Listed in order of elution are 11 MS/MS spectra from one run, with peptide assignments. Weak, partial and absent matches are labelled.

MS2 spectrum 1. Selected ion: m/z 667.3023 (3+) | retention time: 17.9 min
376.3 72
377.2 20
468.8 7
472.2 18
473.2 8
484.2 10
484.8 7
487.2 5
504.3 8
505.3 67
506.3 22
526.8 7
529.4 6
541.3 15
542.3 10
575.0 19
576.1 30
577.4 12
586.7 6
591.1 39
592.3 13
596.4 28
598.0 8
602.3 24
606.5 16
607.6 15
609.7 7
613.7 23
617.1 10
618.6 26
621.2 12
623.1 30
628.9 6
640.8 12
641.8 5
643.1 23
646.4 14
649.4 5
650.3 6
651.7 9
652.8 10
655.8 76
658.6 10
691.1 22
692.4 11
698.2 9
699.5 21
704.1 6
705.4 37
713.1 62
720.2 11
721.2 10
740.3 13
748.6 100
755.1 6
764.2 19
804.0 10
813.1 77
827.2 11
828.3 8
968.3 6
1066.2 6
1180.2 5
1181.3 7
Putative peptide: unassigned

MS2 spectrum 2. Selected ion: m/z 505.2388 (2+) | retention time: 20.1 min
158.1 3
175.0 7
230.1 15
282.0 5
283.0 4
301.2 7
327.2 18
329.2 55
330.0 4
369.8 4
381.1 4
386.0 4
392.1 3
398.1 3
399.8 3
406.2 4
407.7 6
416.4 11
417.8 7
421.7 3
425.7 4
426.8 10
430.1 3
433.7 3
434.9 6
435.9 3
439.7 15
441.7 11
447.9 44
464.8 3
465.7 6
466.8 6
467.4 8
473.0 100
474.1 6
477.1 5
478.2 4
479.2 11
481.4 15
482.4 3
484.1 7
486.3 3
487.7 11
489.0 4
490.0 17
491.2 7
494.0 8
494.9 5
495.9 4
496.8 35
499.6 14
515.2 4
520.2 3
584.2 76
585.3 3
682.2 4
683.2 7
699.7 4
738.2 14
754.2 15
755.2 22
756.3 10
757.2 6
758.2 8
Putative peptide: no reliable match

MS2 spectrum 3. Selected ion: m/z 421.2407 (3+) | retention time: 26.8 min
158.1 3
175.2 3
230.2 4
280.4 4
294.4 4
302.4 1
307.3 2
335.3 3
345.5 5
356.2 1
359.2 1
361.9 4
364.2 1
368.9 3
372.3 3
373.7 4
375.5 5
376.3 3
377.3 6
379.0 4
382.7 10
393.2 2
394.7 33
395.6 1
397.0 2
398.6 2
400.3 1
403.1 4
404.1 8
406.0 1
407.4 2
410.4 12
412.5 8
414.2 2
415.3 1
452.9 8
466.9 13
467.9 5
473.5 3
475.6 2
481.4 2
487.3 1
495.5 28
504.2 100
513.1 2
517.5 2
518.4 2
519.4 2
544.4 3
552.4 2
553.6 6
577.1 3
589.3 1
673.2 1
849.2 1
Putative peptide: unknown

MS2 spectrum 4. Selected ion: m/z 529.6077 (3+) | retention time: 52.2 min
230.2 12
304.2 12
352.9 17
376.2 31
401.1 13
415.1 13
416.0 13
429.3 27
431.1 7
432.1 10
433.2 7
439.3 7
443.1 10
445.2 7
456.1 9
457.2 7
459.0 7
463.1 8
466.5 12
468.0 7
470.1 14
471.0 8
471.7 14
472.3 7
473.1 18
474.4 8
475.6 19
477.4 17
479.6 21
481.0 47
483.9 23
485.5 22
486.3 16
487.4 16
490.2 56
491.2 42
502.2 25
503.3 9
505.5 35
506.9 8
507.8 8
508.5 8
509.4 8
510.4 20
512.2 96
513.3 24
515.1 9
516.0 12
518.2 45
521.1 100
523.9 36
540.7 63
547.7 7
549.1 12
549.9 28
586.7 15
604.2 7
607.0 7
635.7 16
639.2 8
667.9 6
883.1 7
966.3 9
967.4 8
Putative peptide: unassigned

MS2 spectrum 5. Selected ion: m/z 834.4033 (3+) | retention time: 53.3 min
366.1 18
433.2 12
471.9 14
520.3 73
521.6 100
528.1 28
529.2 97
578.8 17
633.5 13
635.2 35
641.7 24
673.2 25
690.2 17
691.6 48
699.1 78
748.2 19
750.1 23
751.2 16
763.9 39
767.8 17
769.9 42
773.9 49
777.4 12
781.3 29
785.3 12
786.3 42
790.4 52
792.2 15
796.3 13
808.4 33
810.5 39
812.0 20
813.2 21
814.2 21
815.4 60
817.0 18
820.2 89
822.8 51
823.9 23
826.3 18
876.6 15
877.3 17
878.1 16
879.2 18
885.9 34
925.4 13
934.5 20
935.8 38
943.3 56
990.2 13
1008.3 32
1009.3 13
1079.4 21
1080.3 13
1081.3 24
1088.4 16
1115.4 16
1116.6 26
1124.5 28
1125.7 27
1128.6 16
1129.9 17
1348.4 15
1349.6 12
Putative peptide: none found

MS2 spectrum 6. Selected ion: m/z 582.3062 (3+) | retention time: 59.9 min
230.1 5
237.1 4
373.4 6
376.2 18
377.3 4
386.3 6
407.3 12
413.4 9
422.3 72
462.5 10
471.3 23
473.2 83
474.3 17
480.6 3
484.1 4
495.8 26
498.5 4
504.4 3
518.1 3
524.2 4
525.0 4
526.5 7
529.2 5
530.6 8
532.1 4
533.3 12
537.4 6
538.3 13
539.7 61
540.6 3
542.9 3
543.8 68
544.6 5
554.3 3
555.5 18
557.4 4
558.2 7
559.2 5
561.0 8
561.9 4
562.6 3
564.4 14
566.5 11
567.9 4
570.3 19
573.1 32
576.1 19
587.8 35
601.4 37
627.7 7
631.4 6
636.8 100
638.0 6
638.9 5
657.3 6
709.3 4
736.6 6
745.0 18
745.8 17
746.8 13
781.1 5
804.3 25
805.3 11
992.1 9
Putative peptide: (tmt)-SS(ph)REGDFLAPK(tmt)
Posterior probability: 0.70
Next best: (tmt)-S(ph)SREGDFLAPK(tmt) 0.15
Fragment assignments for the first candidate:
230.1 5 ?
237.1 4 ?
373.4 6 ?
376.2 18 y1
377.3 4 y1 13C
386.3 6 b2-H3PO4
407.3 12 ?
413.4 9 ?
422.3 72 b6-H3PO4^2
462.5 10 ?
471.3 23 b6^2
473.2 83 y2
474.3 17 y2 13C
480.6 3 ?
484.1 4 b2
495.8 26 b7-H3PO4^2
498.5 4 ?
504.4 3 ?
518.1 3 ?
524.2 4 ?
525.0 4 ?
526.5 7 ?
529.2 5 ?
530.6 8 ?
532.1 4 ?
533.3 12 ?
537.4 6 ?
538.3 13 ?
539.7 61 ?
540.6 3 ?
542.9 3 ?
543.8 68 ?
544.6 5 ?
554.3 3 ?
555.5 18 ?
557.4 4 ?
558.2 7 ?
559.2 5 ?
561.0 8 ?
561.9 4 ?
562.6 3 ?
564.4 14 ?
566.5 11 ?
567.9 4 ?
570.3 19 ?
573.1 32 ?
576.1 19 ?
587.8 35 b9-H3PO4^2
601.4 37 b8^2
627.7 7 ?
631.4 6 y9^2
636.8 100 b9^2
638.0 6 ?
638.9 5 ?
657.3 6 y4
709.3 4 ?
736.6 6 ?
745.0 18 ?
745.8 17 ?
746.8 13 ?
781.1 5 ?
804.3 25 y5
805.3 11 y5 13C
992.1 9 ?

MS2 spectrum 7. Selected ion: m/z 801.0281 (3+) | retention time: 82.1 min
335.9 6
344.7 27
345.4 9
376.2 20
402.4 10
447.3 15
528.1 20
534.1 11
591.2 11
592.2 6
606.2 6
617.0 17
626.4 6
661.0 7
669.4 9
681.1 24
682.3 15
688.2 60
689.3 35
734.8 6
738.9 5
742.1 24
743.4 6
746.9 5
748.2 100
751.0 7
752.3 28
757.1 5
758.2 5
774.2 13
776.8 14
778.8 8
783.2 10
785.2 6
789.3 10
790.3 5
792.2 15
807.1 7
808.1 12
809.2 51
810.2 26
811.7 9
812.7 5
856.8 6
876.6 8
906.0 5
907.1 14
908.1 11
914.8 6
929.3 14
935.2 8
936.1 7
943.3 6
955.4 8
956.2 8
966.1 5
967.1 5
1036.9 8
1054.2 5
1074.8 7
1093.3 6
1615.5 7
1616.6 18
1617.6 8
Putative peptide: unidentified

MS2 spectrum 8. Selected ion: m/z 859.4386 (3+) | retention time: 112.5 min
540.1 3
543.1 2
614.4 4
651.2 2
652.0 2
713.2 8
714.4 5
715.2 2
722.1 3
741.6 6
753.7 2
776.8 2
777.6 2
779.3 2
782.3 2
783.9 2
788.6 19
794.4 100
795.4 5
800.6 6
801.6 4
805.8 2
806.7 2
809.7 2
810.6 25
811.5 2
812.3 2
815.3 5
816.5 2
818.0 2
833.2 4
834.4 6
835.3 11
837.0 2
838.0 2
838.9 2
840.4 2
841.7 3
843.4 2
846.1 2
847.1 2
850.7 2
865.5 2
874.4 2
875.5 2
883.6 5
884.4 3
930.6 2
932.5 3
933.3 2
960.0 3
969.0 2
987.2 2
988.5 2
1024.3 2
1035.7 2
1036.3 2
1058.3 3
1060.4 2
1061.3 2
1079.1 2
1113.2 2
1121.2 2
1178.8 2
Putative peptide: (tmt)-ELAAVPPELTGS(ph)RQS(ph)FQK(tmt)
Posterior probability: 0.40
Next best: (tmt)-ELAAVPPELT(ph)GS(ph)RQSFQK(tmt) 0.20; (tmt)-ELAAVPPELT(ph)GSRQS(ph)FQK(tmt) 0.20
Fragment assignments for the first candidate:
540.1 3 ?
543.1 2 ?
614.4 4 b4
651.2 2 ?
652.0 2 ?
713.2 8 ?
714.4 5 ?
715.2 2 ?
722.1 3 y10-H3PO4^2
741.6 6 ?
753.7 2 ?
776.8 2 ?
777.6 2 ?
779.3 2 ?
782.3 2 ?
783.9 2 ?
788.6 19 ?
794.4 100 ?
795.4 5 ?
800.6 6 ?
801.6 4 ?
805.8 2 ?
806.7 2 ?
809.7 2 ?
810.6 25 b6
811.5 2 b6 13C
812.3 2 ?
815.3 5 ?
816.5 2 ?
818.0 2 ?
833.2 4 ?
834.4 6 ?
835.3 11 y11^2 or y12-H3PO4^2
837.0 2 ?
838.0 2 ?
838.9 2 ?
840.4 2 ?
841.7 3 ?
843.4 2 ?
846.1 2 ?
847.1 2 ?
850.7 2 ?
865.5 2 ?
874.4 2 ?
875.5 2 ?
883.6 5 y13-H3PO4^2
884.4 3 ?
930.6 2 ?
932.5 3 y13^2
933.3 2 ?
960.0 3 ?
969.0 2 ?
987.2 2 ?
988.5 2 ?
1024.3 2 ?
1035.7 2 ?
1036.3 2 ?
1058.3 3 ?
1060.4 2 ?
1061.3 2 ?
1079.1 2 ?
1113.2 2 ?
1121.2 2 ?
1178.8 2 ?

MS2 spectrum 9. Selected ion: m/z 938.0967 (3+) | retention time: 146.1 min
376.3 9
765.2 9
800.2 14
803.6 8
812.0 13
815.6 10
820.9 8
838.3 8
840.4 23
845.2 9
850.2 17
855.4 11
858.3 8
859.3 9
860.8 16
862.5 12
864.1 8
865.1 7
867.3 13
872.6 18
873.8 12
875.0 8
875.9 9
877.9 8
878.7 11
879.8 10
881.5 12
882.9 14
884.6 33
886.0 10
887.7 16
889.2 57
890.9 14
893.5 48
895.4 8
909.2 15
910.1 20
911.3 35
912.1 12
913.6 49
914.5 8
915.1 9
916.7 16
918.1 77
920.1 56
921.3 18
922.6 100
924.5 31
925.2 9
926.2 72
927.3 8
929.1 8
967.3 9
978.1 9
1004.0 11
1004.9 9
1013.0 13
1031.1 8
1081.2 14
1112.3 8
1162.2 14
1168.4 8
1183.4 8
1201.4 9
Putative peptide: unknown

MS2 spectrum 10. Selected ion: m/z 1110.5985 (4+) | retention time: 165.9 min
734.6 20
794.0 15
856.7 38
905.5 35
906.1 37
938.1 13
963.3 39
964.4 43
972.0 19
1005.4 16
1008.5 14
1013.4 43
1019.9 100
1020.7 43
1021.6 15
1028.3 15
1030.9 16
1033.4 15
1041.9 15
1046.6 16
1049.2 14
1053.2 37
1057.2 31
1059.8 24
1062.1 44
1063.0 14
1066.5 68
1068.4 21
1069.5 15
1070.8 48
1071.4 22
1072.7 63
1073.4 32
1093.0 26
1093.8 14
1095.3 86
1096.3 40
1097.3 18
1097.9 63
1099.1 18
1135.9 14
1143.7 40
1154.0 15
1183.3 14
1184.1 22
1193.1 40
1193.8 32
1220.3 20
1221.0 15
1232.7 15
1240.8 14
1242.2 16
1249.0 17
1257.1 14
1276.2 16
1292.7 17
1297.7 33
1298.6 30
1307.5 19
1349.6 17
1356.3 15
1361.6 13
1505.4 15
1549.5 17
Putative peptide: not identified

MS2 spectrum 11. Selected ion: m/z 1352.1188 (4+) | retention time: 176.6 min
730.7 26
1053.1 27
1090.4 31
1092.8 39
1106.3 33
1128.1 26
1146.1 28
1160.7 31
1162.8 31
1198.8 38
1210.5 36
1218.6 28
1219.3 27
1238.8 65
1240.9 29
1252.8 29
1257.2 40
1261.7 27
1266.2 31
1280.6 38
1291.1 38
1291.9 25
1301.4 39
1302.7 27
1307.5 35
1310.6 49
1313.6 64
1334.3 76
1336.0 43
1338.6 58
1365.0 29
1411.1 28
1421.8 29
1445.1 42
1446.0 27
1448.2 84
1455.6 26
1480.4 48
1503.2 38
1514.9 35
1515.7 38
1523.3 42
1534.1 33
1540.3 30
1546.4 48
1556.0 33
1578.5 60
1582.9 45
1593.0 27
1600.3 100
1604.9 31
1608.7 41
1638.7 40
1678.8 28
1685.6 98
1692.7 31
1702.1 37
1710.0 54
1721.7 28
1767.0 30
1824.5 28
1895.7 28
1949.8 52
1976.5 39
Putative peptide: unknown

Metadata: The sample comes from Mus musculus. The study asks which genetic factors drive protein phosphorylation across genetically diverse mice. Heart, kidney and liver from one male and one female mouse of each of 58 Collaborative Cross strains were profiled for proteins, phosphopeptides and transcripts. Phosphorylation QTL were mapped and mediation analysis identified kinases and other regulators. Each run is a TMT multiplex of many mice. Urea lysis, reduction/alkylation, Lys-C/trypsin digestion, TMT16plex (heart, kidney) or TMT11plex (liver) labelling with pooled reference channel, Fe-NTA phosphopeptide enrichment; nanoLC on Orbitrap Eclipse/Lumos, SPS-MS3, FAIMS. Recorded for this sample: strain: Collaborative Cross strains (mixed in multiplex); material: liver; treatment: fasted 6 hours; extract: Fe-NTA phosphopeptide enrichment; multiplexed samples: male and female mice of 58 Collaborative Cross strains plus pooled reference. Proteolysis: trypsin. Note that fragmentation was by CID. MS2 resolution: low (0.5 m/z tolerance).